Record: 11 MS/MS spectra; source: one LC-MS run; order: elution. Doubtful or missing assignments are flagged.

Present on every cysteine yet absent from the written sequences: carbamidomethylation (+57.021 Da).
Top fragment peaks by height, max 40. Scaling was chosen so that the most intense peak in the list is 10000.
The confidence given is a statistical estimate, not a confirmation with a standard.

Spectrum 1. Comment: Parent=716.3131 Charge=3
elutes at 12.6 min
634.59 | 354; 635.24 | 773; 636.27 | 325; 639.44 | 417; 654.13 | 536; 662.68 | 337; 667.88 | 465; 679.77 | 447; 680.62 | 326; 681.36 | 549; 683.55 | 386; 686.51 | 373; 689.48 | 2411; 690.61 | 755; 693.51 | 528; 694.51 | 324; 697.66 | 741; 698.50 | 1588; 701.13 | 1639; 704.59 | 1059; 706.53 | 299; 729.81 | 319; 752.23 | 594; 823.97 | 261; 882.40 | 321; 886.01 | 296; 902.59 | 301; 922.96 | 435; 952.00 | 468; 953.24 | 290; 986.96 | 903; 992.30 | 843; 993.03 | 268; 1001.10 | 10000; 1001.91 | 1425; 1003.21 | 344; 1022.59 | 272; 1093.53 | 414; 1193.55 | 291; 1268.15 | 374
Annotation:
y14(2+) 698.50
b6 752.23
b12(2+) 679.77
b17(2+) 922.96
b19(2+) +GV 1001.10
y14-18(2+) 689.48
b5-18 635.24
b5-18+i 636.27
Putative peptide: EACEYVGADDFTTNAAEGVK
Confidence in the match: tentative
Not ruled out: none in contention

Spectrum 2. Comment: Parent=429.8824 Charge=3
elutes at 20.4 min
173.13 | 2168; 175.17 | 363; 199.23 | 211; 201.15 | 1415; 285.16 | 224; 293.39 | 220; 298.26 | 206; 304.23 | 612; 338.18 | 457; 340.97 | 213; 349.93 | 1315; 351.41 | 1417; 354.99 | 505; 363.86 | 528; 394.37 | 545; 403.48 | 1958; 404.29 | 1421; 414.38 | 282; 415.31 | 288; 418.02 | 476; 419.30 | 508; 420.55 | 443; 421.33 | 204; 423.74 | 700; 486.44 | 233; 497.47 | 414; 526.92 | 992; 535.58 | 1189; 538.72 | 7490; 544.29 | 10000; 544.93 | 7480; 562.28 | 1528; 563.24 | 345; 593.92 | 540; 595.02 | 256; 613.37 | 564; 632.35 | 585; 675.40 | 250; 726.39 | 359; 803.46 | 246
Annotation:
y1 +R 175.17
y2 +E 304.23
y4 +EE 562.28
y5 +I 675.40
y5(2+) 338.18
y7 +GA 803.46
y9(2+) +FH 544.29
y10(2+) +V 593.92
b2 +TV 201.15
b6 613.37
b7 +I 726.39
b7(2+) 363.86
y3-18 415.31
y9-18(2+) 535.58
a2 173.13
y4+i 563.24
Putative peptide: TVFHGAIEEER
Confidence in the match: confident
Not ruled out: none in contention
Elemental formula: C56H86N16O19
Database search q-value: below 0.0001

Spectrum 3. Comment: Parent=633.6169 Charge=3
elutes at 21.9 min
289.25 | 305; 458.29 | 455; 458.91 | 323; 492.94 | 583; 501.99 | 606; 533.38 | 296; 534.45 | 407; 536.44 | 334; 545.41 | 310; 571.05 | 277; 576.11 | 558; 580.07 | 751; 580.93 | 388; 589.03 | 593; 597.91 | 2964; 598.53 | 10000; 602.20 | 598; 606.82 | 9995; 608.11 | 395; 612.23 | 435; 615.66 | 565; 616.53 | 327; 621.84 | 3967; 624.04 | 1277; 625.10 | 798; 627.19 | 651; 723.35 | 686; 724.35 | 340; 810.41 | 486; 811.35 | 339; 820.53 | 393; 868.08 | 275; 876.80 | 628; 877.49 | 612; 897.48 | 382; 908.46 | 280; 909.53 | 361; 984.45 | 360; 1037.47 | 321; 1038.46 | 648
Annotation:
y6 723.35
y7 +S 810.41
b9(2+) 458.29
b11(2+) +SS 545.41
b16(2+) 820.53
y6+i 724.35
Putative peptide: VHATSFSNASSSGCMDIK
Confidence in the match: fairly confident
Not ruled out: none in contention
Elemental formula: C77H123N23O29S2
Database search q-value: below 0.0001
Organism: Eubacterium limosum

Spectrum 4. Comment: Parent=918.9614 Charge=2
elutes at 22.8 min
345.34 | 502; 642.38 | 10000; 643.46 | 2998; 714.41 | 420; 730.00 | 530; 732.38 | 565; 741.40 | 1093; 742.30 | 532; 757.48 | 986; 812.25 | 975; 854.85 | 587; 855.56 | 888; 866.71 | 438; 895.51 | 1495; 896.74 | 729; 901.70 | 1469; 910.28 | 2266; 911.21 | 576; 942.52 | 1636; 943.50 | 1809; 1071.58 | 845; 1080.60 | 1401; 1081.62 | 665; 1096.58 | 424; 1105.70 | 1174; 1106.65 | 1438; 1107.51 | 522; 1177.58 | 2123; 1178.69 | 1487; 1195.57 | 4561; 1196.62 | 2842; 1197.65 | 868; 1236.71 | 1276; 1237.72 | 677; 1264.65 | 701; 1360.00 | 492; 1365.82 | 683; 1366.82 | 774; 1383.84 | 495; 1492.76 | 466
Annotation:
y3 +AVR 345.34
y6 +PAE 642.38
y7 +D 757.48
y9 +GK 942.52
y10 +Y 1105.70
y11 +M 1236.71
y12 +E 1365.82
y15(2+) +TIE 854.85
b6 732.38
b7 +Y 895.51
b9 +GK 1080.60
b10 +D 1195.57
b13 +PAE 1492.76
b6-18 714.41
b10-18 1177.58
a11 1264.65
prec-18(2+) 910.28
y6+i 643.46
b9+i 1081.62
b10+i 1196.62
y11+i 1237.72
Putative peptide: KTIEEMYGKDPAEAVR
Confidence in the match: confident
Not ruled out: none in contention
Elemental formula: C79H129N21O27S
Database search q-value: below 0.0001
Organism: Eubacterium limosum

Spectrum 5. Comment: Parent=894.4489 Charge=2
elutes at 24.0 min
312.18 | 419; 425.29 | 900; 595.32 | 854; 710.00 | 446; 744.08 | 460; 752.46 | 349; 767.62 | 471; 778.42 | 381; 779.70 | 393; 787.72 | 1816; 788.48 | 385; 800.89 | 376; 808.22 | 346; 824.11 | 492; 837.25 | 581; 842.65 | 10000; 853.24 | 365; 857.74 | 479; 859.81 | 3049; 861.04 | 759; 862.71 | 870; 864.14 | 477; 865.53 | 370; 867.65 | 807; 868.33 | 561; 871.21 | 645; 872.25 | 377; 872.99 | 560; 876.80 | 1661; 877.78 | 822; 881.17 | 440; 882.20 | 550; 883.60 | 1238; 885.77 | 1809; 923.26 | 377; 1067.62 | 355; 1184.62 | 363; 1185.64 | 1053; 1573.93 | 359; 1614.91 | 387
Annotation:
y2 +HR 312.18
y3 +L 425.29
y5 +AV 595.32
y11 1184.62
y15 1573.93
y15(2+) 787.72
prec-18(2+) 885.77
Putative peptide: TLACGTGTCATVAVLHR
Confidence in the match: fairly confident
Not ruled out: none in contention
Elemental formula: C73H126N24O24S2
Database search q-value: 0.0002
Organism: Eubacterium limosum

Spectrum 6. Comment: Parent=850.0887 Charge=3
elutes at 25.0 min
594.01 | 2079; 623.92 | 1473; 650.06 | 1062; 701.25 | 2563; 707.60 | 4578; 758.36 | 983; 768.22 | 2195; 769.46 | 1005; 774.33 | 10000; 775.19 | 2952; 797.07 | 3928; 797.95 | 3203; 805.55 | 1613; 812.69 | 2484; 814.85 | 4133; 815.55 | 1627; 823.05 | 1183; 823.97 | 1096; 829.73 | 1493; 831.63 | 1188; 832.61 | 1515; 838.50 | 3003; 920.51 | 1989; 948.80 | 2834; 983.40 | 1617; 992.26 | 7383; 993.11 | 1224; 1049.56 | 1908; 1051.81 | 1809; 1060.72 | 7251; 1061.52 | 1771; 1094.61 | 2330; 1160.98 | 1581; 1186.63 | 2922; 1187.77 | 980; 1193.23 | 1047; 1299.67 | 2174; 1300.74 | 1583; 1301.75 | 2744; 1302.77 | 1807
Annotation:
y7 805.55
y8 +D 920.51
y9 +E 1049.56
y10 +H 1186.63
y10(2+) 594.01
y11 +L 1299.67
y12(2+) +T 701.25
y17(2+) 948.80
y18(2+) +S 992.26
y19(2+) +H 1060.72
y19(3+) 707.60
y21(2+) +SI 1160.98
y21(3+) 774.33
y22(3+) +D 812.69
b15(2+) 814.85
b20(2+) 1094.61
y10+i 1187.77
y11+i 1300.74
Putative peptide: IDSIHSSITGHTLHEDLSEDTIK
Confidence in the match: confident
Not ruled out: none in contention
Elemental formula: C108H174N30O41
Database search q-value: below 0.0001

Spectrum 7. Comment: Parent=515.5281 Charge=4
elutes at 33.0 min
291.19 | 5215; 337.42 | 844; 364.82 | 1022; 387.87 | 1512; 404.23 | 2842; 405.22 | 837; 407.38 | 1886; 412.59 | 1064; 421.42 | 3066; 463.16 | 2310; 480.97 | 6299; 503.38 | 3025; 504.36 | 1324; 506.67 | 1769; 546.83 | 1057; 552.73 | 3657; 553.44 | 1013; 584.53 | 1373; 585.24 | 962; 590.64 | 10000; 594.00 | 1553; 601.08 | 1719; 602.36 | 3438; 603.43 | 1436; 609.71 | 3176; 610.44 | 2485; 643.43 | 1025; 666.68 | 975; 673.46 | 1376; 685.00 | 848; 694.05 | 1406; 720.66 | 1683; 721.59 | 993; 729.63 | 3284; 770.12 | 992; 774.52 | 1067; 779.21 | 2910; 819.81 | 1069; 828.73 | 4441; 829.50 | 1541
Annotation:
y3 +GSK 291.19
y4 +L 404.23
y5 +V 503.38
y6 +V 602.36
y7 +A 673.46
y7(2+) 337.42
y8 +T 774.52
y8(2+) 387.87
y11(2+) +TEV 552.73
y12(2+) +D 609.71
y13(2+) +L 666.68
b7(2+) 364.82
b8(2+) +L 421.42
b11(2+) +DTE 594.00
b12(2+) +V 643.43
b13(2+) +T 694.05
b14(2+) +A 729.63
b15(2+) +V 779.21
b16(2+) +V 828.73
b13-18(2+) 685.00
y4+i 405.22
y5+i 504.36
y6+i 603.43
Putative peptide: GKELANDLDTEVTAVVLGSK
Confidence in the match: confident
Not ruled out: none in contention
Elemental formula: C88H151N23O33
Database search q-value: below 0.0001
Organism: Eubacterium limosum

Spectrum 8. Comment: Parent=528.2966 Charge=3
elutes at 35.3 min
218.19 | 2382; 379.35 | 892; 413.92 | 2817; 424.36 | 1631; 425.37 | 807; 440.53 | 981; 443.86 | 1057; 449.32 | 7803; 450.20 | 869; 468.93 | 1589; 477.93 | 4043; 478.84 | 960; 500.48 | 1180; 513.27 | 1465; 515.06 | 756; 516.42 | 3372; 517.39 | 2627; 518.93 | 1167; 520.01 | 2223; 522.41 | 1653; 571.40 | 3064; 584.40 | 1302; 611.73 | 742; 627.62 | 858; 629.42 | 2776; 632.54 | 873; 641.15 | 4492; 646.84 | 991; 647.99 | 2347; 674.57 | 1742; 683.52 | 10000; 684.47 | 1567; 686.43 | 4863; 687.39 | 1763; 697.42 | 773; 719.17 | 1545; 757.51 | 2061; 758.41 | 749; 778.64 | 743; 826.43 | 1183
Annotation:
y2 +AK 218.19
y5 +NIA 516.42
y6 +I 629.42
y7 +G 686.43
y8 +A 757.51
y8(2+) 379.35
y9(2+) +E 443.86
y10(2+) +L 500.48
y12(2+) +AA 571.40
b5 513.27
b6 +A 584.40
b7 +L 697.42
b8 +E 826.43
b8(2+) 413.92
b9(2+) +A 449.32
b10(2+) +G 477.93
b13(2+) +INI 647.99
b14(2+) +A 683.52
b10-18(2+) 468.93
b14-18(2+) 674.57
b15(2+) or y15-17(2+) 719.17
prec-18(3+) 522.41
y7+i 687.39
y8+i 758.41
Putative peptide: EQAIAALEAGINIAAK
Confidence in the match: confident
Not ruled out: none in contention
Elemental formula: C69H119N19O23
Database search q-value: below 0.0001
Organism: Eubacterium limosum

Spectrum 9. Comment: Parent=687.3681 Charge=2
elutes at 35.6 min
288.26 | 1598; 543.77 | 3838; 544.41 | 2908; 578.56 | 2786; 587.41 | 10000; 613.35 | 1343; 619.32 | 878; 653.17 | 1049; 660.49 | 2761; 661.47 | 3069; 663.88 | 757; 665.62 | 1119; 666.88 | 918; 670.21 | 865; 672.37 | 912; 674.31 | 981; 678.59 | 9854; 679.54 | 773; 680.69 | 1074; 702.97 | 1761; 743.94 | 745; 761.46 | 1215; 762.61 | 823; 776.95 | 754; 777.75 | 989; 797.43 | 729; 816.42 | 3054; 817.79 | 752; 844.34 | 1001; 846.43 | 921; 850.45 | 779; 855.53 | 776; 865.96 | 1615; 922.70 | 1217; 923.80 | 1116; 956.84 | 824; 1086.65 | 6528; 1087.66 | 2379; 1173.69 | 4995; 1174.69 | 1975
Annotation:
y5 674.31
y6 +S 761.46
y9 +PDI 1086.65
y9(2+) 543.77
y10 +S 1173.69
y10(2+) 587.41
b3 +SLS 288.26
b6 +PDI 613.35
y10-18(2+) 578.56
a7 672.37
prec-18(2+) 678.59
y9+i 1087.66
y10+i 1174.69
Putative peptide: SLSPDISWILDK
Confidence in the match: fairly confident
Not ruled out: none in contention
Elemental formula: C63H100N14O20
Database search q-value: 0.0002

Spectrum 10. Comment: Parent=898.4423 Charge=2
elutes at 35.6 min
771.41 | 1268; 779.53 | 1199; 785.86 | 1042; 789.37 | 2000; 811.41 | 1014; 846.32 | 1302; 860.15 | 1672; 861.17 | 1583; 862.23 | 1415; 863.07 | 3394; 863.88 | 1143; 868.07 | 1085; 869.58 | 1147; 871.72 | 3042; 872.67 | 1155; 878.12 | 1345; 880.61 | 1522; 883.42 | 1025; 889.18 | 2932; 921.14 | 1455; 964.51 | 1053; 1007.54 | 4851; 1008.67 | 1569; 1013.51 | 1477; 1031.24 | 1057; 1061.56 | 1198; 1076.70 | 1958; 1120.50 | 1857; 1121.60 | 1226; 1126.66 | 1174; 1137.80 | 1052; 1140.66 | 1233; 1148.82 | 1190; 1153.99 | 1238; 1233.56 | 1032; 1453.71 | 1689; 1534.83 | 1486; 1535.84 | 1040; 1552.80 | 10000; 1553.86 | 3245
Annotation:
y8 1007.54
y9 +I 1120.50
y10 +L 1233.56
b8 789.37
b13 1453.71
b14 +V 1552.80
b8-18 771.41
b14-18 1534.83
y8+i 1008.67
y9+i 1121.60
b14-18+i 1535.84
b14+i 1553.86
Putative peptide: GSSTTELIFEDCIVPK
Confidence in the match: fairly confident
Not ruled out: none in contention
Elemental formula: C78H126N18O28S
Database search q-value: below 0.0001
Organism: Eubacterium limosum

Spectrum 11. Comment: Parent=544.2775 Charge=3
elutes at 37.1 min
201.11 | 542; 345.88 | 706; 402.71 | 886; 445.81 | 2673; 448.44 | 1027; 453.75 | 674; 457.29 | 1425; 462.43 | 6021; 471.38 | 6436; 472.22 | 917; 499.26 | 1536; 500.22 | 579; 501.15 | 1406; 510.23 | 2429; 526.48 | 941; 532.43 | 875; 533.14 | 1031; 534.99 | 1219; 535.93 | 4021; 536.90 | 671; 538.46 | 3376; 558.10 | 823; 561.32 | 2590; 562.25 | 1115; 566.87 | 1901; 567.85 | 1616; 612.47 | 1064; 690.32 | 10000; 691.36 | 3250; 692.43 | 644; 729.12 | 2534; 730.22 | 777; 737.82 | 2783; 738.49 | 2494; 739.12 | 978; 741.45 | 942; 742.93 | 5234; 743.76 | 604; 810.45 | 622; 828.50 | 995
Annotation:
y5 561.32
y6 +E 690.32
y6(2+) 345.88
y8(2+) +SL 445.81
y9(2+) +E 510.23
y10(2+) +L 566.87
y13(2+) +DNI 737.82
b5 499.26
b6 +L 612.47
b7 +E 741.45
b8 +S 828.50
b9(2+) +L 471.38
b10(2+) +E 535.93
b14(2+) 742.93
b8-18 810.45
b9-18(2+) 462.43
prec-18(3+) 538.46
b5+i 500.22
y5+i 562.25
y6+i 691.36
Putative peptide: GVDNILESLEEDGIK
Confidence in the match: confident
Not ruled out: none in contention
Elemental formula: C69H115N17O28
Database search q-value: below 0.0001
Organism: Eubacterium limosum

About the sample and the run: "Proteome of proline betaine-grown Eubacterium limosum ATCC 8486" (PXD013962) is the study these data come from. Species sampled: Eubacterium limosum. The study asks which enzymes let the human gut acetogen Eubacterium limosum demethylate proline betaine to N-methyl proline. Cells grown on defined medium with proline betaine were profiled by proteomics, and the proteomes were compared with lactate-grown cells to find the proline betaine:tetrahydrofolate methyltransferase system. Recorded for this sample: strain: ATCC 8486; material: cells; medium: defined medium with 50 mM proline betaine; treatment: growth substrate proline betaine. Protease used: trypsin. Which instrument? Orbitrap Fusion. Expect fragment mass errors of up to 0.5 m/z.